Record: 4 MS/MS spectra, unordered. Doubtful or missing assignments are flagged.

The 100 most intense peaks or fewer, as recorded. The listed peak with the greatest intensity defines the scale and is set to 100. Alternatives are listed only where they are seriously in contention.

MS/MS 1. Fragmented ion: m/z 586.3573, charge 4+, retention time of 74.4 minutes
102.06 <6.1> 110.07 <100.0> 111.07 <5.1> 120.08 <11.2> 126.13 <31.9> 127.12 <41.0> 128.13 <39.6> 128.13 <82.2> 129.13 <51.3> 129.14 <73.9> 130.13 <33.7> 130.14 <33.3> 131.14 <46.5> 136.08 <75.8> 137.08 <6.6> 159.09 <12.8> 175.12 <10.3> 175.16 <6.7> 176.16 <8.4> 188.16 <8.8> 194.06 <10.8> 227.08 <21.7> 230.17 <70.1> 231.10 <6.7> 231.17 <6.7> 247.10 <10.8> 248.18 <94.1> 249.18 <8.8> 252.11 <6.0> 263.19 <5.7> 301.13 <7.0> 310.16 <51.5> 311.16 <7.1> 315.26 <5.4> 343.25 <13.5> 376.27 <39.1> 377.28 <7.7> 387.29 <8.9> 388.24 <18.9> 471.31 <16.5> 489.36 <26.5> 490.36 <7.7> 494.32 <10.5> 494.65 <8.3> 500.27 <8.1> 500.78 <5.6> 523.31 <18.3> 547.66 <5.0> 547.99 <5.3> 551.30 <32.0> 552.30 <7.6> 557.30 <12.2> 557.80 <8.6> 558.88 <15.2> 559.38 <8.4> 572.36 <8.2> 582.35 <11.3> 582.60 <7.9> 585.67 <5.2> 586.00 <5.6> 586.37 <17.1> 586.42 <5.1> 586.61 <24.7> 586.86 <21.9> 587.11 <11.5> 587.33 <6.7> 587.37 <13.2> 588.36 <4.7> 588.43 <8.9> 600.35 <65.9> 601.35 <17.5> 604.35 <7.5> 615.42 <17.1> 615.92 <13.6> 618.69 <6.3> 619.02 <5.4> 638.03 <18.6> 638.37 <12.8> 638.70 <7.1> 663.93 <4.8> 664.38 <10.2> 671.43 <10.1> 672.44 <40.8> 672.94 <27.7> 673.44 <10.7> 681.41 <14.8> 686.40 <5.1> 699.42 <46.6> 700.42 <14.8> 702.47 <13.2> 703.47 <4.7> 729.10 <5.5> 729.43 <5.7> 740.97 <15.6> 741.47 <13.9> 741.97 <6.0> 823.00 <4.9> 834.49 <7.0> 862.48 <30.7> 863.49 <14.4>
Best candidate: not identified

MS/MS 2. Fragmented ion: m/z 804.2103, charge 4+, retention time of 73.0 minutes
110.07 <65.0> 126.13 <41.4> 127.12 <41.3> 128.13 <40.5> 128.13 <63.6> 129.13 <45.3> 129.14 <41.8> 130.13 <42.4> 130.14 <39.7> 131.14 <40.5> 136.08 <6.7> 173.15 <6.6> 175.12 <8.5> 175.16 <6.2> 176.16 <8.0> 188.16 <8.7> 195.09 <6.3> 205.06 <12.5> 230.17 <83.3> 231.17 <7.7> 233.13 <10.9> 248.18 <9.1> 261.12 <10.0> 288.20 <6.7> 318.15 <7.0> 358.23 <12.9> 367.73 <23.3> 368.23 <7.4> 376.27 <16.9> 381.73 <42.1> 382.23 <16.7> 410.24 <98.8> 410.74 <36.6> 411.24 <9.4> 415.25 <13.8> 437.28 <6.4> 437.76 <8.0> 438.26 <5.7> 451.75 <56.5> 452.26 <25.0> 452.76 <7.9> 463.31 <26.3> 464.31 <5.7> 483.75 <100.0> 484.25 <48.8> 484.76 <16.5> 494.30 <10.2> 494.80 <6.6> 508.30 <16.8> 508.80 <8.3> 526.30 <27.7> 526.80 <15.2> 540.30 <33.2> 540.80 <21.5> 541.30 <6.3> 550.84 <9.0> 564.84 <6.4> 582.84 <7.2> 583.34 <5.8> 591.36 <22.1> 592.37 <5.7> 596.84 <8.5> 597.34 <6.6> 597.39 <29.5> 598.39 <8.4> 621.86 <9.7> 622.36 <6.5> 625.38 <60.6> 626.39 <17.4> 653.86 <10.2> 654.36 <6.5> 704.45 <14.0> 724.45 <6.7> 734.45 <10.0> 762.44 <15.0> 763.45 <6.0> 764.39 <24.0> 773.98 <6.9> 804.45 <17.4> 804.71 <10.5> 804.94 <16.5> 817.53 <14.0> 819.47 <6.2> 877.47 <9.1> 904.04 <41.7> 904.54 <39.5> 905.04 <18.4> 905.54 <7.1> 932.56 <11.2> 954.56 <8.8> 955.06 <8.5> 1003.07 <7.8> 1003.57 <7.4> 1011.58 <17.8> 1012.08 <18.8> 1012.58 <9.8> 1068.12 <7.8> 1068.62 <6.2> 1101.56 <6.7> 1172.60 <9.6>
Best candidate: (tmt)-QGPLHGM(ox)LINTPYVTK(tmt)D(cam)LLQSK(tmt)
ID confidence: 0.70
Peak labels:
  110.07 immonium H
  126.13 tag reporter
  127.12 tag reporter
  128.13 tag reporter
  128.13 tag reporter
  129.13 tag reporter
  129.14 tag reporter
  130.13 tag reporter
  130.14 tag reporter
  131.14 tag reporter
  136.08 immonium Y
  195.09 int. HG
  205.06 int. GM(ox)
  230.17 intact tag
  231.17 intact tag isotope
  233.13 int. PY-28
  261.12 int. PY
  318.15 int. GM(ox)L
  358.23 b1
  376.27 y1
  381.73 b5^2+
  382.23 b5^2+ isotope
  410.24 b6^2+
  410.74 b6^2+ isotope
  411.24 b6^2+ 2nd isotope
  415.25 b2
  463.31 y2
  464.31 y2 isotope
  483.75 b7^2+
  484.25 b7^2+ isotope
  484.76 b7^2+ 2nd isotope
  540.30 b8^2+
  540.80 b8^2+ isotope
  541.30 b8^2+ 2nd isotope
  591.36 y3
  592.37 y3 isotope
  596.84 b9^2+
  597.34 b9^2+ isotope
  597.39 a4
  598.39 a4 isotope
  625.38 b4
  626.39 b4 isotope
  653.86 b10^2+
  654.36 b10^2+ isotope
  704.45 y4
  724.45 y8^2+
  734.45 a5
  762.44 b5
  763.45 b5 isotope
  773.98 y9^2+
  817.53 y5
  819.47 b6
  904.04 y11^2+
  904.54 y11^2+ isotope
  905.04 y11^2+ 2nd isotope
  905.54 y11^2+ 3rd isotope
  954.56 y12^2+
  955.06 y12^2+ isotope
  1003.07 y13-17^2+
  1003.57 y13-17^2+ isotope
  1011.58 y13^2+
  1012.08 y13^2+ isotope
  1012.58 y13^2+ 2nd isotope
  1068.12 y14^2+
  1068.62 y14^2+ isotope

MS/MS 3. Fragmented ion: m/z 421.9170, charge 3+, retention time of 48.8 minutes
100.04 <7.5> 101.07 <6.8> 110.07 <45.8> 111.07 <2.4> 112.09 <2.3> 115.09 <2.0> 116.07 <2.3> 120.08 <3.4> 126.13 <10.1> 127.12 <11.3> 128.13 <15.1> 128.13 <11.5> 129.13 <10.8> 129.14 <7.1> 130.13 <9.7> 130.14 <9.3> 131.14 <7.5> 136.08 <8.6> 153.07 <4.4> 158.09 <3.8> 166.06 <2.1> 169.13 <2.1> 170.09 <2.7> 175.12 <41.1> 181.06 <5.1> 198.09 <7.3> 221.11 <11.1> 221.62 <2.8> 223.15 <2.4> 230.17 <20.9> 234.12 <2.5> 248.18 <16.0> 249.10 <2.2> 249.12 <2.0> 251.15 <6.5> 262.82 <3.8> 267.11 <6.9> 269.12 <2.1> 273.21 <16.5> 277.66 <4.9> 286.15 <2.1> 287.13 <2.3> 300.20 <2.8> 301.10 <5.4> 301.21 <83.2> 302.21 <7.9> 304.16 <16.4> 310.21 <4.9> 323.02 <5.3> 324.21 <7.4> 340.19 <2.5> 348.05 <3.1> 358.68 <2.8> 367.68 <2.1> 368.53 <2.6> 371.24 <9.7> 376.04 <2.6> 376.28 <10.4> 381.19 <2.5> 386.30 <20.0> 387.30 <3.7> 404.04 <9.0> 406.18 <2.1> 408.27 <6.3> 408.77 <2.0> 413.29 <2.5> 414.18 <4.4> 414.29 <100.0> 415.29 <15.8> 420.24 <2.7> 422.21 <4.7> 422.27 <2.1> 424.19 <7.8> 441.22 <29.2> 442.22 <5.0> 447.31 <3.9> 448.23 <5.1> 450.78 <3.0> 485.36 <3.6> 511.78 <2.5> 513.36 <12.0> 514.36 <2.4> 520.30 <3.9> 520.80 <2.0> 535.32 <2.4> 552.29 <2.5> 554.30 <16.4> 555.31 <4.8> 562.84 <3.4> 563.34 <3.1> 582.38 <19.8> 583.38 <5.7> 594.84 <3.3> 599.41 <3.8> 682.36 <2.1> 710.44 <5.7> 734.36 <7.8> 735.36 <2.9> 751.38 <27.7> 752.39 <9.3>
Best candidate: (tmt)-ALVS(-h2o)QLHER
ID confidence: 0.90
Peak labels:
  101.07 immonium Q
  110.07 immonium H
  111.07 immonium H isotope
  112.09 immonium R-17
  126.13 tag reporter
  127.12 tag reporter
  128.13 tag reporter
  128.13 tag reporter
  129.13 tag reporter
  129.14 tag reporter
  130.13 tag reporter
  130.14 tag reporter
  131.14 tag reporter
  158.09 y1-17
  170.09 int. S(-h2o)Q-28
  175.12 y1
  198.09 int. S(-h2o)Q
  221.11 y3^2+
  221.62 y3^2+ isotope
  223.15 int. LH-28
  230.17 intact tag
  249.10 int. HE-18
  251.15 int. LH
  267.11 int. HE
  273.21 a1
  277.66 y4^2+
  286.15 y2-18
  287.13 y2-17
  301.21 b1
  302.21 b1 isotope
  304.16 y2
  367.68 y6-17^2+
  386.30 a2
  387.30 a2 isotope
  414.29 b2
  415.29 b2 isotope
  424.19 y3-17
  441.22 y3
  442.22 y3 isotope
  448.23 int. S(-h2o)QLH
  485.36 a3
  513.36 b3
  514.36 b3 isotope
  554.30 y4
  555.31 y4 isotope
  582.38 b4
  583.38 b4 isotope
  682.36 y5
  710.44 b5
  734.36 y6-17
  735.36 y6-17 isotope
  751.38 y6
  752.39 y6 isotope

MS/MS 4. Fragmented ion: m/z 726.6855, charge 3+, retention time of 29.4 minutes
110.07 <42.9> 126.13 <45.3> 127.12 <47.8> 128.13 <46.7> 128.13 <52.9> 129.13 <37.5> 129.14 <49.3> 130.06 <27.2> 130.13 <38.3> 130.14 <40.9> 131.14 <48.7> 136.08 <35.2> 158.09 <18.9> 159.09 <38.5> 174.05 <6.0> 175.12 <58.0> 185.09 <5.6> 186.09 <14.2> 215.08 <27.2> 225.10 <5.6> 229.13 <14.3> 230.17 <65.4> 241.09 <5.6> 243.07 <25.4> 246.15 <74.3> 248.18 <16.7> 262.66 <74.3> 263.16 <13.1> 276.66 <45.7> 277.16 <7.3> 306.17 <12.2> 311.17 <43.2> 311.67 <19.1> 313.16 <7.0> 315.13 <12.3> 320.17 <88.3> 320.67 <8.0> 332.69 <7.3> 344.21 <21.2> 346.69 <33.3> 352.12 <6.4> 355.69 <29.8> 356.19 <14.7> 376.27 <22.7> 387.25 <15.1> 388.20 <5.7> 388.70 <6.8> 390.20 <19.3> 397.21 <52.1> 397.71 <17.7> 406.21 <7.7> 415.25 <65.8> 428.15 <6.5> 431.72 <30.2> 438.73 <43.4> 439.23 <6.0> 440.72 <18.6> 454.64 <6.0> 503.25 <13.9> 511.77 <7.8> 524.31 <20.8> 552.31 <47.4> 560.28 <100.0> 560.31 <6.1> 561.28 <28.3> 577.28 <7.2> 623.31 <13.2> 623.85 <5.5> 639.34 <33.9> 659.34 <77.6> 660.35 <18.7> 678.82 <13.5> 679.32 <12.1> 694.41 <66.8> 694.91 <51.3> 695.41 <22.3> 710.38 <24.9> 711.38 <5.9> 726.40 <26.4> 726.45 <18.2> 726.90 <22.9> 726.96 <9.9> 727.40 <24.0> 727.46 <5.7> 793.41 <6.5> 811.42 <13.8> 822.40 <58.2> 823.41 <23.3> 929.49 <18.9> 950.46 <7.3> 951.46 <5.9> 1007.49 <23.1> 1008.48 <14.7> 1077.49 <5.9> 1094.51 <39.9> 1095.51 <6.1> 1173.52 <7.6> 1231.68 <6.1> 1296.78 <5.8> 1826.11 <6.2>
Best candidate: (tmt)-NAHSATSWSGQYVGGAEAR
ID confidence: 0.75
Peak labels:
  110.07 immonium H
  126.13 tag reporter
  127.12 tag reporter
  128.13 tag reporter
  128.13 tag reporter
  129.13 tag reporter
  129.14 tag reporter
  130.13 tag reporter
  130.14 tag reporter
  131.14 tag reporter
  136.08 immonium Y
  158.09 y1-17
  159.09 immonium W
  175.12 y1
  186.09 int. GQ
  225.10 int. HS
  229.13 y2-17
  230.17 intact tag
  246.15 y2
  276.66 b3^2+
  277.16 b3^2+ isotope
  311.17 b4-18^2+
  311.67 b4-18^2+ isotope
  315.13 int. GGAE
  320.17 b4^2+
  320.67 b4^2+ isotope
  344.21 b1
  346.69 b5-18^2+
  355.69 b5^2+
  356.19 b5^2+ isotope
  387.25 a2
  397.21 b6-18^2+
  397.71 b6-18^2+ isotope
  406.21 b6^2+
  415.25 b2
  440.72 b7-18^2+
  503.25 y5
  524.31 a3
  552.31 b3
  560.28 y6
  561.28 y6 isotope
  577.28 b9-18^2+
  639.34 b4
  659.34 y7
  660.35 y7 isotope
  678.82 b11^2+
  679.32 b11^2+ isotope
  710.38 b5
  711.38 b5 isotope
  793.41 b6-18
  811.42 b6
  822.40 y8
  823.41 y8 isotope
  950.46 y9
  951.46 y9 isotope
  1007.49 y10
  1008.48 y10 isotope
  1077.49 y11-17
  1094.51 y11
  1095.51 y11 isotope

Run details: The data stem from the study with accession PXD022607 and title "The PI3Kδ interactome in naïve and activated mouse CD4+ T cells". This sample is of Mus musculus origin. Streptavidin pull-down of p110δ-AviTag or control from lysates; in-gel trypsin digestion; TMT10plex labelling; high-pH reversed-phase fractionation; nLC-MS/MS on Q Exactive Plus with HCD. Experimental condition: material: CD4+ T cell blasts; extract: streptavidin affinity purification; mixed: p110δ-AviTag vs control pull-down, unstimulated vs TCR-stimulated. Proteins were proteolysed with trypsin. Tandem mass spectra were obtained on Q Exactive Plus by means of HCD fragmentation.